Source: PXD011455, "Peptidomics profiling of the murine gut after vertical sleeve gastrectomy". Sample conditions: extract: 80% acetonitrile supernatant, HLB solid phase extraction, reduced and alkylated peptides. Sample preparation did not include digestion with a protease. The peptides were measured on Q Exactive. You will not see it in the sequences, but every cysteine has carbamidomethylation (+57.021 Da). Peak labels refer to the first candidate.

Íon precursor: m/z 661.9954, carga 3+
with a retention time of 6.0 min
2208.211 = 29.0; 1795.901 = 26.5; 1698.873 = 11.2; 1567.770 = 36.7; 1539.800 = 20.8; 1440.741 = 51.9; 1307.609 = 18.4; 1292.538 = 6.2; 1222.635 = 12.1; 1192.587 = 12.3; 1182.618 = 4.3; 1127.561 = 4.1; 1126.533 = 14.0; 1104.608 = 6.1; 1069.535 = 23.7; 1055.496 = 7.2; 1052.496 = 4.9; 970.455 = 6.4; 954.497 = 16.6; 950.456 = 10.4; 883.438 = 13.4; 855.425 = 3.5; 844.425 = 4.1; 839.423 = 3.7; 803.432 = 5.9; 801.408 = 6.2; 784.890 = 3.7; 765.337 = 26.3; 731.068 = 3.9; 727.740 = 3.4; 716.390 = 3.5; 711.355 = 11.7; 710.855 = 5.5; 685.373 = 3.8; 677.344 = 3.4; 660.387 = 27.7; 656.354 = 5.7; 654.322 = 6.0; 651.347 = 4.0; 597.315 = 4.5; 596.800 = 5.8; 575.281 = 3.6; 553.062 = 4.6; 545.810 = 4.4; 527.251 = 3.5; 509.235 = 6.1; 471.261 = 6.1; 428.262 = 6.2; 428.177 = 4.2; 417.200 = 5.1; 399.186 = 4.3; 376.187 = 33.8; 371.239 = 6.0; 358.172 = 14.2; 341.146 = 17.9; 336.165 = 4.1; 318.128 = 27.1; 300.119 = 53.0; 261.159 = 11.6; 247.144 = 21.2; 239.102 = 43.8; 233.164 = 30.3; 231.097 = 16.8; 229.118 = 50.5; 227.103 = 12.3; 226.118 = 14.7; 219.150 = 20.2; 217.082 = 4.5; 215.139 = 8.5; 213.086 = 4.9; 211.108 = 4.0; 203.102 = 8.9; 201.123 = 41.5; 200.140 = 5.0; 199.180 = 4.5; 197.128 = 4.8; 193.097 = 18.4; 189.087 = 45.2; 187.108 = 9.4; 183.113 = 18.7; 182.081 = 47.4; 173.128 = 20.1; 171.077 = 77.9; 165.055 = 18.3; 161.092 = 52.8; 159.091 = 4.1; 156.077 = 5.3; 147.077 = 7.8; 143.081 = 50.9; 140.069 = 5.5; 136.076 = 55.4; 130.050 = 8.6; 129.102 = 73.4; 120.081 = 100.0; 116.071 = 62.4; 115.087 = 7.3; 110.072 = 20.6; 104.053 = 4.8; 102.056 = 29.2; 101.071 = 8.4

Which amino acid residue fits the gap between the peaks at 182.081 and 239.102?
Measured gap 57.021 versus residue mass 57.021: a match to glycine (G).

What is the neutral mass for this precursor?
1982.964 Da = 3 × (m/z − 1.00728).

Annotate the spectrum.
m/z 182.08: y1
m/z 239.10: y2
m/z 765.34: y7
m/z 950.46: y9
m/z 1192.59: y12
m/z 596.80: y12(2+)
m/z 1307.61: y13
m/z 710.86: y14(2+)
m/z 1567.77: y15
m/z 1795.90: y17
m/z 189.09: b2
m/z 318.13: b3
m/z 417.20: b4
m/z 677.34: b6
m/z 171.08: b2-H2O
m/z 300.12: b3-H2O
m/z 399.19: b4-H2O
m/z 161.09: a2
m/z 341.15: PQD internal
m/z 358.17: DGGK internal
m/z 371.24: GKGK internal
m/z 376.19: EVF internal
m/z 428.18: PQDS internal
m/z 101.07: immonium Q
m/z 102.06: immonium E
m/z 120.08: immonium F
m/z 136.08: immonium Y

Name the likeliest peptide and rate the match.
STEVFLDGGKGKPQDSVGY (high)

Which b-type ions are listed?
b2, b3, b4 and b6.

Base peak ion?
m/z 120.081, ion immonium F, the immonium ion of phenylalanine.

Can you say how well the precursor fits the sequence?
m/z (calc) = 661.9935; error = +2.9 ppm.

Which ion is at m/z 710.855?
m/z 710.855, ion y14(2+), the last 14 residues (LDGGKGKPQDSVGY), charge 2+.